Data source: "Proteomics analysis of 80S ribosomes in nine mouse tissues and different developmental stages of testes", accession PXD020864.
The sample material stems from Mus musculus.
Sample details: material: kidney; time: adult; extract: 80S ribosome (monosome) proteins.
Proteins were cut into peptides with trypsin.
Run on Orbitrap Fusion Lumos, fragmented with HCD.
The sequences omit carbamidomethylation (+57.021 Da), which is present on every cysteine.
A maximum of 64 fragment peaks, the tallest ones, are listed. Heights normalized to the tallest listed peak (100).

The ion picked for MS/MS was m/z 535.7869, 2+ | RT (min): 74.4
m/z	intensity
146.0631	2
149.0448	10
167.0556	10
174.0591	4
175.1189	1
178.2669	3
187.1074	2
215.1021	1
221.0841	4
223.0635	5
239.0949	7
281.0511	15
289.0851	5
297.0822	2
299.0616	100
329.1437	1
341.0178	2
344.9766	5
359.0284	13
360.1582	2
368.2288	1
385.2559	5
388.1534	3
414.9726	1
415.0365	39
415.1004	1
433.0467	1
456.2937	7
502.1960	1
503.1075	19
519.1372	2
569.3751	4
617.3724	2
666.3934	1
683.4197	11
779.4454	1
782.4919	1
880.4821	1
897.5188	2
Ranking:
* [Acetyl]-MDVNLAPLR (confidence 0.99)
Mods: acetylation on the N-terminus
Mass error: +0.2 ppm
Bonds covered: 7 of 8
Protein: PRA1 family protein 3 (Arl6ip5, Q8R5J9)
Neutral mass: 1069.559 Da
Order taken from the database: P7-L8
Fragment assignments:
* 683.42 = y6
* 456.29 = y4
* 385.26 = y3
* 289.09 = b2
* 569.38 = y5
* 174.06 = b1
* 388.15 = b3
* 897.52 = y8
* 146.06 = a1
* 360.16 = a3
* 666.39 = y6-17
* 502.20 = b4
* 175.12 = y1
* 368.23 = y3-17
* 880.48 = y8-17
* 782.49 = y7